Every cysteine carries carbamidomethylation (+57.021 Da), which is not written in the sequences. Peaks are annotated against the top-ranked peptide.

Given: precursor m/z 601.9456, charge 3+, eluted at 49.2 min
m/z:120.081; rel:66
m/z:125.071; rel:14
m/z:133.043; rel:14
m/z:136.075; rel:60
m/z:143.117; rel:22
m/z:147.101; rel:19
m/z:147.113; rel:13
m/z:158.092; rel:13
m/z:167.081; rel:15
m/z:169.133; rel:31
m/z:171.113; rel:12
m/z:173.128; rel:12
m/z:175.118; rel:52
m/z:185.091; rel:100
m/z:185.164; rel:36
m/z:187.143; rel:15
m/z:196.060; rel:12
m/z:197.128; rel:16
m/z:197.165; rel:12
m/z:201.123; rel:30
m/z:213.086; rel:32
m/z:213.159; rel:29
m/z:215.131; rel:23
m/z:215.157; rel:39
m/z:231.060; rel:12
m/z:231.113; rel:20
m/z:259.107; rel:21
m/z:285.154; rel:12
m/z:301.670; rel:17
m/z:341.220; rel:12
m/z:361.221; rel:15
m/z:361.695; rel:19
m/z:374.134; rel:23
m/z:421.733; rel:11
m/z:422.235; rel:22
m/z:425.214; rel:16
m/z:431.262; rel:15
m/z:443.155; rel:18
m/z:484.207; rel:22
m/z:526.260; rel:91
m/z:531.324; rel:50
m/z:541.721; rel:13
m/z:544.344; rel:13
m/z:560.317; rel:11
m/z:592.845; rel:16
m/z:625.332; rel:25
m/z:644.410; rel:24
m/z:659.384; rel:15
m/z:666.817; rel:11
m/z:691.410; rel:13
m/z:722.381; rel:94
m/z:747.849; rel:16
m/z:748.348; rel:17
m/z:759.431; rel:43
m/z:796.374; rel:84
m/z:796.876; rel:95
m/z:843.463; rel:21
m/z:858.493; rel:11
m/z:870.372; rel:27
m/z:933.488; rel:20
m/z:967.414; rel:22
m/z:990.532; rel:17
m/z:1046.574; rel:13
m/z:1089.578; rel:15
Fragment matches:
| m/z | ion |
|---|---|
| 175.118 | y1+ |
| 425.214 | y3+ |
| 526.260 | y4+ |
| 625.332 | y5+ |
| 722.381 | y6+ |
| 361.695 | y6++ |
| 747.849 | y12++ |
| 796.374 | y13++ |
| 213.086 | b2+ |
| 967.414 | b8+ |
| 158.092 | y1-NH3+ |
| 185.091 | a2+ |
| 136.075 | imm. Y |
| 748.348 | y12++ isotope |
| 796.876 | y13++ isotope |
Likeliest peptide: DPPYMVELDPVTSYR with a sodium ion in place of a proton (+21.982 Da); the site is not settled (confidence 90%)
From protein: Protein-glutamine gamma-glutamyltransferase 4 (Tgm4, Q8BZH1); Taxon: Mus musculus

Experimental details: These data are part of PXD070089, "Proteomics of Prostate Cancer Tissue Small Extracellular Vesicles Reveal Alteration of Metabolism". The biological material was derived from Mus musculus. The sample: material: prostate tissue small extracellular vesicles; extract: ultracentrifugation with iodixanol density cushion. Protein digestion was performed with trypsin. Which instrument and fragmentation? Q Exactive HF and HCD.